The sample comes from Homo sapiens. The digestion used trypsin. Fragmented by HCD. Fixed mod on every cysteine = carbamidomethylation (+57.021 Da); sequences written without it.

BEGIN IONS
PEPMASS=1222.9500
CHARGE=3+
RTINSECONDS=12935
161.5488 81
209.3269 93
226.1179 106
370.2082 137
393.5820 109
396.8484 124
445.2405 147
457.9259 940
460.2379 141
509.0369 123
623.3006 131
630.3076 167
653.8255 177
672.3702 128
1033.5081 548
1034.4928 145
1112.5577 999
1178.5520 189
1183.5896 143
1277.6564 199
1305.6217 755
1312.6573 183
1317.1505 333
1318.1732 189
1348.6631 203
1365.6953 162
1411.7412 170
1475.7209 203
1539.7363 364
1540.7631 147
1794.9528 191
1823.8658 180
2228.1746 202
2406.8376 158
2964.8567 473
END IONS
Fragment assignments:
1112.5577 → y11
1033.5081 → b11
1539.7363 → y15
1317.1505 → y27++
1277.6564 → b27++
445.2405 → y5
1183.5896 → y12
370.2082 → y4-H2O
672.3702 → y7
226.1179 → b2
Shortlist:
1. PQGHIGVDASAPQIGGSITGPSVEVQAPDIDVQGPGSK at M+1 40%
2. PQGHIGVDASAPQIGGSITGPSVEVQ[+0.9840]APDIDVQGPGSK 15%
Deamidation and a 13C precursor both add about 1 Da.